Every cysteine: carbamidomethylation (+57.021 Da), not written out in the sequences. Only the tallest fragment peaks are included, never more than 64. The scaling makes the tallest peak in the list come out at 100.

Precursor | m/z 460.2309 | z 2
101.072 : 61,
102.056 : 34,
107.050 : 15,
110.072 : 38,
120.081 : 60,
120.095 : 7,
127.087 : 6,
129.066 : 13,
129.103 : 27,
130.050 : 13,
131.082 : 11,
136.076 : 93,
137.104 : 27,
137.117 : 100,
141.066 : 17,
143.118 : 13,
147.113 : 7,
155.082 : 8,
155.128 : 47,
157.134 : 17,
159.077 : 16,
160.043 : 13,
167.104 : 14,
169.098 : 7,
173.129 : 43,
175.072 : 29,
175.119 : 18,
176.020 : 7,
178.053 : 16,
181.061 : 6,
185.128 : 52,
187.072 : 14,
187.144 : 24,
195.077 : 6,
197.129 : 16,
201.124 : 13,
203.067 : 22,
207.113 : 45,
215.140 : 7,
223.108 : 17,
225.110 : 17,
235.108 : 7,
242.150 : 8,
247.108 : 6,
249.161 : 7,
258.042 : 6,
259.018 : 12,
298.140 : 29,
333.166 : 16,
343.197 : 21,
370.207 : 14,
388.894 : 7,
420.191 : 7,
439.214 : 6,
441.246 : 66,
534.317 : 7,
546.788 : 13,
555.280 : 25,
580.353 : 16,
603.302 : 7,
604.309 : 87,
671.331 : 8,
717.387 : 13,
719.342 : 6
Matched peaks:
immonium Q: 101.072
immonium Y: 136.076
a2: 175.072
y1: 185.128
b2: 203.067
y2: 242.150
b3-18: 298.140
y3: 370.207
int YAQG: 420.191
y4: 441.246
y5: 604.309
Shortlist: {"DSLYAQGR(+10)": "firm, 99%"}
Chemical formula: C32[13C]6H60N8[15N]4O14; Calculated monoisotopic mass: 918.4435 Da; Backbone bonds with an ion: 6 of 7; Protein match: Ribosomal protein eL42-like (RPL36AL, Q969Q0); Protein positions: 31-38

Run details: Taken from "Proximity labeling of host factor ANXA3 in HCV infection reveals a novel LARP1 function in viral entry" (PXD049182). Experimental condition: organism: Homo sapiens; hepatitis C virus; strain: Huh7.5; material: cell lysate streptavidin pull-down; extract: biotinylated proteins, streptavidin enrichment, in-gel trypsin digest. The protein sample was treated with trypsin for digestion. Precursors were fragmented using HCD; instrument: Q Exactive.